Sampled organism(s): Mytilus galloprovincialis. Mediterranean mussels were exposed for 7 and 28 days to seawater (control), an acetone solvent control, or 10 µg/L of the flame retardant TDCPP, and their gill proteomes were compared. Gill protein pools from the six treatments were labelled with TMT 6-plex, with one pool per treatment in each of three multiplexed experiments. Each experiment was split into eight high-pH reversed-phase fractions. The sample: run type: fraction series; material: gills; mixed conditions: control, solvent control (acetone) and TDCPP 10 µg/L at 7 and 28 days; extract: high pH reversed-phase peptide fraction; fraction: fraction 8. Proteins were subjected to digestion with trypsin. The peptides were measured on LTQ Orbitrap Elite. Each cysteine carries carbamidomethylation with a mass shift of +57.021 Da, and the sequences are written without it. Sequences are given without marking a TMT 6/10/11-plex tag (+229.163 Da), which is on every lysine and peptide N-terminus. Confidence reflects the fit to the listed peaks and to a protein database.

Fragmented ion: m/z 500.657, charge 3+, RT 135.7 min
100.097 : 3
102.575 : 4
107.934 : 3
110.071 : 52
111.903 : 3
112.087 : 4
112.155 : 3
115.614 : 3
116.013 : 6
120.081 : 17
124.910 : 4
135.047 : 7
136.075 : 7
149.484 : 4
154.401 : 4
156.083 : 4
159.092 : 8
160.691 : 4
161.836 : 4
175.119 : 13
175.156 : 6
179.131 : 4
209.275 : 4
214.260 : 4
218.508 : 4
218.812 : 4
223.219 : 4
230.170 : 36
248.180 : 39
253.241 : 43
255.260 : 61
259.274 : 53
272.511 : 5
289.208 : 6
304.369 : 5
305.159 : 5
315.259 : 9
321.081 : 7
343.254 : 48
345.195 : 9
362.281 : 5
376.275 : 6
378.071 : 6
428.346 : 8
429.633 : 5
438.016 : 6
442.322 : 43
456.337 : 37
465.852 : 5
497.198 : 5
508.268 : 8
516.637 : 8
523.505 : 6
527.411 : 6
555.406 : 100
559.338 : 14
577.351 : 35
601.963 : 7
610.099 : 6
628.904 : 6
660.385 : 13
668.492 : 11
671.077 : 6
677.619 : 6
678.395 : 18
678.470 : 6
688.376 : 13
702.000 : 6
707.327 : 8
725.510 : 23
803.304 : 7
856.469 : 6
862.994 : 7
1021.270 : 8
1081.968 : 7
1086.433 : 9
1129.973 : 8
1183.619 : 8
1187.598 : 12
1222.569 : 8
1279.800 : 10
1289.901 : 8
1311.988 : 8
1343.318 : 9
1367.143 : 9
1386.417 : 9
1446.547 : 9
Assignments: y1 +K at 376.28 | y4 +GSG at 577.35 | y5 +T at 678.40 | b1 +I at 343.25 | b2 +V at 442.32 | b3 +L at 555.41 | b4 +L at 668.49 | b5 +G at 725.51 | y4-18 at 559.34 | y5-18 at 660.39 | a1 at 315.26 | a3 at 527.41 | whole tag at 230.17
Call: IVLLGPTGSGK
Assignment confidence: firm, 99%
Bond coverage: 8 of 10; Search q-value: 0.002; Protein: Adenylate kinase (MGAL_10B092028, A0A8B6H7L7); Location: 271-281; Precursor neutral mass: 1498.949 Da; Order not fixed by the main ion series: G8-G10